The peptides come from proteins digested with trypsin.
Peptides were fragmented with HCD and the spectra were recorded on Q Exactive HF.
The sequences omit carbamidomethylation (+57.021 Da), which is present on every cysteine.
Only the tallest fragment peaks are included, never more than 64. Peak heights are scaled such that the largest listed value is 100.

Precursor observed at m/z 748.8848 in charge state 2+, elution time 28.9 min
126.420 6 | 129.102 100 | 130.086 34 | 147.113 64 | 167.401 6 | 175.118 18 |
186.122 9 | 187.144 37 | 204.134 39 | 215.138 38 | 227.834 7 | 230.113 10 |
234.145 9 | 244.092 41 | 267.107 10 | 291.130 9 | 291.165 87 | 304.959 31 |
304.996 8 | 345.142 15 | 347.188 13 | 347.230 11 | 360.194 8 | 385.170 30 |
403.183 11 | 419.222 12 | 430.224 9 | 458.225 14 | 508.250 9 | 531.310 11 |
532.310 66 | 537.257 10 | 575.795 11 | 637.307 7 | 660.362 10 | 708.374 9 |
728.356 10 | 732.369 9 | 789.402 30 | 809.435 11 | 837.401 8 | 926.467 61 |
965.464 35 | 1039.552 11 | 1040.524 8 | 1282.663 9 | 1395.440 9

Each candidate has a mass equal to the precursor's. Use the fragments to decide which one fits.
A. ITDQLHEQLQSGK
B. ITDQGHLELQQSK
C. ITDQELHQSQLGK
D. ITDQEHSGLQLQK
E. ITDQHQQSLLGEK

Answer: A

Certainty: near certain
Annotation: 147.113 y1+, 204.134 y2+, 291.165 y3+, 419.222 y4+, 532.310 y5+, 660.362 y6+, 789.402 y7+, 926.467 y8+, 1039.552 y9+, 1282.663 y11+, 215.138 b2+, 458.225 b4+, 708.374 b6+, 837.401 b7+, 965.464 b8+, 129.102 y1-H2O+, 130.086 y1-NH3+, 186.122 y2-H2O+, 575.795 y10-NH3++, 187.144 a2+, 244.092 int. DQ, 267.107 int. HE, 345.142 int. TDQ, 508.250 int. QLHE